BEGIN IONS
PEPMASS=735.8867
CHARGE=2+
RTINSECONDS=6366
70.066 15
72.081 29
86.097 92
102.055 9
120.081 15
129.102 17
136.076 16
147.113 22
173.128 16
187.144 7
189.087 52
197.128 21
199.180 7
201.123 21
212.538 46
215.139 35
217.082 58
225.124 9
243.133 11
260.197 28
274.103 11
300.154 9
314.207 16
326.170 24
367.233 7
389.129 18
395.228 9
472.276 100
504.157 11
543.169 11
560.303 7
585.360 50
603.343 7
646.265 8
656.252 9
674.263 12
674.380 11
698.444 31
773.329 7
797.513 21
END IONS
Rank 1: SEGDDGLVILPDLK [0.99]
Chemical formula: C64H107N15O24
Monoisotopic mass: 1469.7613 Da
Error: -1.7 ppm
Bond coverage: 10 of 13
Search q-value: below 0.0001
Neutral mass: 1469.759 Da
Assignments: 147.113 [y1], 260.197 [y2], 472.276 [y4], 585.360 [y5], 698.444 [y6], 797.513 [y7], 217.082 [b2], 274.103 [b3], 389.129 [b4], 504.157 [b5], 674.263 [b7], 773.329 [b8], 129.102 [y1-H2O], 543.169 [b6-H2O], 656.252 [b7-H2O], 189.087 [a2], 646.265 [a7], 326.170 [int. LPD], 70.066 [immonium P], 72.081 [immonium V], 86.097 [immonium L/I], 102.055 [immonium E]

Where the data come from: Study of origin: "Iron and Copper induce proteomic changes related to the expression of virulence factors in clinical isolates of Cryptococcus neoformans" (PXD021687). Sample origin: Cryptococcus neoformans VNI. Peptides were generated by digestion with trypsin. The instrument in this experiment was Q Exactive HF.